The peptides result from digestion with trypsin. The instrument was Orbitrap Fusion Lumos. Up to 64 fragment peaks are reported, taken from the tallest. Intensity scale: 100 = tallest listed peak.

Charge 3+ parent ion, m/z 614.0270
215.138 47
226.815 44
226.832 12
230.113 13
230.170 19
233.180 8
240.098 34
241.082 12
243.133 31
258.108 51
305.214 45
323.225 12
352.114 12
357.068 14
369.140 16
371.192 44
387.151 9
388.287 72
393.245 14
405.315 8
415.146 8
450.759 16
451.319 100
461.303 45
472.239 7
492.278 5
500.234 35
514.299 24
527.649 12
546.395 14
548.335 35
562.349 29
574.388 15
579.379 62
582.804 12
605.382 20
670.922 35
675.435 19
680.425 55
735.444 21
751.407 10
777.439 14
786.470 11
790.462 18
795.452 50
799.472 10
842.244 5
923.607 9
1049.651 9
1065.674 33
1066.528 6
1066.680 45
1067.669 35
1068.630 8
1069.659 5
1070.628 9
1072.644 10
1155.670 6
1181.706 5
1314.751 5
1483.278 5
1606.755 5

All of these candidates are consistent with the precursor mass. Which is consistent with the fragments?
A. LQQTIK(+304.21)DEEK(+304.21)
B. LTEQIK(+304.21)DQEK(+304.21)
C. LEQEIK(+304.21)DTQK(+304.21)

Option C. The number of matched b and y ions is 1 for A, 3 for B and 10 for C.

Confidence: 99%
Fragment matches: [(451.319, "y1"), (579.379, "y2"), (680.425, "y3"), (795.452, "y4"), (670.922, "y6++"), (735.444, "y7++"), (799.472, "y8++"), (243.133, "b2"), (371.192, "b3"), (500.234, "b4"), (562.349, "y2-NH3"), (777.439, "y4-H2O"), (790.462, "y8-H2O++"), (215.138, "a2"), (472.239, "a4"), (230.113, "TQ internal"), (240.098, "EQ-H2O internal"), (258.108, "EQ internal"), (369.140, "EQE-H2O internal"), (387.151, "EQE internal"), (546.395, "IK(+304.21) internal"), (548.335, "K(+304.21)D internal"), (675.435, "EIK(+304.21) internal"), (305.214, "cleaved tag")]